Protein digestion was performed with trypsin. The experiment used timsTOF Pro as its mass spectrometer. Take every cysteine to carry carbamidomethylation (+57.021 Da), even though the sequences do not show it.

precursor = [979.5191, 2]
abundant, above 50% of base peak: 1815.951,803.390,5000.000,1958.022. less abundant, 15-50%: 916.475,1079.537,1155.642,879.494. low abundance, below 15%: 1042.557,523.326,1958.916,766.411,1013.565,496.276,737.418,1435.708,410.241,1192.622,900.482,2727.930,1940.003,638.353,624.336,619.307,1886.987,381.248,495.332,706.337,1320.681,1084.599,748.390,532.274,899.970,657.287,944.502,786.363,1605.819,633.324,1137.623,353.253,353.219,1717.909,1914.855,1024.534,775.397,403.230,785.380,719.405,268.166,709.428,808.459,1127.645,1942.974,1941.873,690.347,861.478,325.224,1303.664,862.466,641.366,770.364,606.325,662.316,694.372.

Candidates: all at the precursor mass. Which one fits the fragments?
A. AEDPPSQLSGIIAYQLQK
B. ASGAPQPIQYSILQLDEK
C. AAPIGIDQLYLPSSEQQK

It's C: AAPIGIDQLYLPSSEQQK. Matching the b and y ions to the spectrum gives 1 for A, 2 for B and 21 for C.

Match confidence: almost certain, 99%
Annotation: 268.166 = int PIG, 325.224 = a4, 353.219 = b4, 381.248 = int PIGI, 403.230 = y3, 410.241 = b5, 495.332 = a6, 496.276 = int PIGID, 523.326 = b6, 532.274 = y4, 619.307 = y5, 624.336 = int PIGIDQ, 638.353 = b7, 657.287 = int PSSEQQ, 706.337 = y6, 766.411 = b8, 785.380 = y7-H2O, 786.363 = y7-NH3, 803.390 = y7, 861.478 = b9-H2O, 862.466 = b9-NH3, 879.494 = b9, 899.970 = y16-NH3²⁺, 916.475 = y8, 1042.557 = b10, 1079.537 = y9, 1127.645 = a11, 1137.623 = b11-H2O, 1155.642 = b11, 1192.622 = y10, 1303.664 = y11-NH3, 1320.681 = y11, 1435.708 = y12, 1605.819 = y14, 1815.951 = y16, 1886.987 = y17, 1958.022 = parent